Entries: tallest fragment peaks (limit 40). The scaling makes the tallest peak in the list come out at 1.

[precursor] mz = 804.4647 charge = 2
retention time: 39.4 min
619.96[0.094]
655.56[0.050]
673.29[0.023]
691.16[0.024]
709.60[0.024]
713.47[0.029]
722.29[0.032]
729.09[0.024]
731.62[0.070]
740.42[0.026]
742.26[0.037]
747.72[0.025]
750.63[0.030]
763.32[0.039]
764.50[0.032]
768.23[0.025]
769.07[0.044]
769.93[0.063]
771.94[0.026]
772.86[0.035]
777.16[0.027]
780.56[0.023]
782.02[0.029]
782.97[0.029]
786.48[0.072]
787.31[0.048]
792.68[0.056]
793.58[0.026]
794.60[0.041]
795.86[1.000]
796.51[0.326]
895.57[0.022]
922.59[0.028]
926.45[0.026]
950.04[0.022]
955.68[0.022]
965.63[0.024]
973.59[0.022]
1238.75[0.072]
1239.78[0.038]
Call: QGLAPSQGRPGLSLVK
Confidence: 80%
Assigned peaks:
619.96[0.094] "y12++"
655.56[0.050] "unassigned"
673.29[0.023] "unassigned"
691.16[0.024] "unassigned"
709.60[0.024] "unassigned"
713.47[0.029] "y7"
722.29[0.032] "b8-NH3"
729.09[0.024] "unassigned"
731.62[0.070] "unassigned"
740.42[0.026] "unassigned"
742.26[0.037] "unassigned"
747.72[0.025] "unassigned"
750.63[0.030] "unassigned"
763.32[0.039] "unassigned"
764.50[0.032] "unassigned"
768.23[0.025] "unassigned"
769.07[0.044] "unassigned"
769.93[0.063] "unassigned"
771.94[0.026] "unassigned"
772.86[0.035] "unassigned"
777.16[0.027] "unassigned"
780.56[0.023] "unassigned"
782.02[0.029] "unassigned"
782.97[0.029] "unassigned"
786.48[0.072] "unassigned"
787.31[0.048] "unassigned"
792.68[0.056] "unassigned"
793.58[0.026] "unassigned"
794.60[0.041] "unassigned"
795.86[1.000] "parent-H2O++"
796.51[0.326] "unassigned"
895.57[0.022] "b9"
922.59[0.028] "unassigned"
926.45[0.026] "y9"
950.04[0.022] "unassigned"
955.68[0.022] "unassigned"
965.63[0.024] "unassigned"
973.59[0.022] "unassigned"
1238.75[0.072] "y12"
1239.78[0.038] "y12 isotope"

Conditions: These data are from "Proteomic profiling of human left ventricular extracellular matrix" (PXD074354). The sample originates from Homo sapiens. Sample conditions: material: decellularized left ventricular extracellular matrix (pooled). The protease used was trypsin. Measured on LTQ Orbitrap (CID). MS2 resolution: low (0.5 m/z tolerance).